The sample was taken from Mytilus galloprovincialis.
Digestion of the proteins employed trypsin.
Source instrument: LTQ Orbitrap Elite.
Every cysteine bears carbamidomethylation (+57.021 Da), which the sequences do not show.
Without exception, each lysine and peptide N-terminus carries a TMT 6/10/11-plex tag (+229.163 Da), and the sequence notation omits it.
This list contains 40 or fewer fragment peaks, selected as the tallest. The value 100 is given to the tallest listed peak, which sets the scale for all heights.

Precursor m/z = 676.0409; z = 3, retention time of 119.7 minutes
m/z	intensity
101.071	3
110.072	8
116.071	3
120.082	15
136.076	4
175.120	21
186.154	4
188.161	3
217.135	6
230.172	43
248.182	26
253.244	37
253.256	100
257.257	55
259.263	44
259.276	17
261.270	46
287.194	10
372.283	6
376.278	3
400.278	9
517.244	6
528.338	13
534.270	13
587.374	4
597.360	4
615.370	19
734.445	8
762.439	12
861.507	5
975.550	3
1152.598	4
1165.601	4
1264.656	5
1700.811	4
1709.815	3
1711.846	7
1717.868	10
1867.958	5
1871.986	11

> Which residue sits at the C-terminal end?
The residue is arginine (R).

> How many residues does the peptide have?
Length: 13 residues.

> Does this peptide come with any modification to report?
None to report.

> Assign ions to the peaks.
y1+ +R at 175.12, y4+ +PFD at 534.27, y7+ +NCK at 1165.60, b1+ +G at 287.19, b2+ +L at 400.28, b3+ +Q at 528.34, b4+ +S at 615.37, b5+ +F at 762.44, b6+ +V at 861.51, b7+ +N at 975.55, y4-NH3+ at 517.24, b4-H2O+ at 597.36, a2+ at 372.28, a4+ at 587.37, a5+ at 734.45, Q immonium at 101.07, F immonium at 120.08, whole tag at 230.17

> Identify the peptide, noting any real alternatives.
{"GLQSFVNCKPFDR": "confident"}

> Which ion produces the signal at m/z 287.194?
Ion: b1+. m/z: 287.194. Corresponds to the first residue (G), charge 1+.

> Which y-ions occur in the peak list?
y1, y4 and y7.

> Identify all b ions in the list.
b1, b2, b3, b4, b5, b6 and b7.